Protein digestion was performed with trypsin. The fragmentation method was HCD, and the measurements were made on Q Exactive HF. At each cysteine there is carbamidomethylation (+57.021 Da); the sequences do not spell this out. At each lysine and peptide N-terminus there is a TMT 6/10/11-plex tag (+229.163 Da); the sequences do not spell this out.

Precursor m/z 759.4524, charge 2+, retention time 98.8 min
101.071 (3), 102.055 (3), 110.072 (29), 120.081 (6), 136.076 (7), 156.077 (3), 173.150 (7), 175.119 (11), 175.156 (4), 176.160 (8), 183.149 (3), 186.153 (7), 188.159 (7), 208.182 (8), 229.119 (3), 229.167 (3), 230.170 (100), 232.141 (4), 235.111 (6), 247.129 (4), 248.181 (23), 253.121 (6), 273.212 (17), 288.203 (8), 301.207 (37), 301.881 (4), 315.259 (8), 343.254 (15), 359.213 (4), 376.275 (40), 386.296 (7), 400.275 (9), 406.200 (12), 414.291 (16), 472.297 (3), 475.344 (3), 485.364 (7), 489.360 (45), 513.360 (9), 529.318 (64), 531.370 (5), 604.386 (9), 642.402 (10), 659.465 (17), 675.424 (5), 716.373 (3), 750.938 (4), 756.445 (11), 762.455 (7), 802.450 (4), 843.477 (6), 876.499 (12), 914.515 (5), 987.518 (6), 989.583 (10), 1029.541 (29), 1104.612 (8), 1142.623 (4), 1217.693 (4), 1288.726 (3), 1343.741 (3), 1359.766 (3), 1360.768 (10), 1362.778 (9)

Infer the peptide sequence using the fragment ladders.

Precursor (2+) at m/z 759.4524: neutral mass 1516.890 Da.

Stepping through the y ions from the C-terminus, beginning from water plus a proton (19.018):
y1 376.275: +357.257 = K(+229.16)
y2 489.360: +113.085 = L/I
y3 604.386: +115.026 = D
y4 675.424: +71.038 = A
y5 762.455: +87.031 = S
y6 876.499: +114.044 = N
y7 989.583: +113.084 = L/I
y8 1104.612: +115.029 = D
y9 1217.693: +113.081 = L/I
Delta mass, final y ion to intact peptide (MH+): 300.20 = A with the terminal +229.16

Start at 1.007 (a proton) and follow the b series from the N-terminus:
b1 301.207: +300.200 = A with the terminal +229.16
b2 414.291: +113.084 = L/I
b3 529.318: +115.027 = D
b4 642.402: +113.084 = L/I
b5 756.445: +114.043 = N
b6 843.477: +87.032 = S
b7 914.515: +71.038 = A
b8 1029.541: +115.026 = D
b9 1142.623: +113.082 = L/I
Remainder from the last b ion to MH+ minus water: 357.26 = K(+229.16)

The peptide assignment is AIDINSADIK, for which the calculated mass is 1516.887 Da. The steps do not tell L from I, so the letters chosen there are not shown by the ladders.

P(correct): 99%
What each peak is: y(1) (376.275), y(2) (489.360), y(3) (604.386), y(4) (675.424), y(5) (762.455), y(6) (876.499), y(7) (989.583), y(8) (1104.612), y(9) (1217.693), b(1) (301.207), b(2) (414.291), b(3) (529.318), b(4) (642.402), b(5) (756.445), b(6) (843.477), b(7) (914.515), b(8) (1029.541), b(9) (1142.623), a(1) (273.212), a(2) (386.296), prec-NH3 2+ (750.938), ID internal (229.119), tag ion (230.170)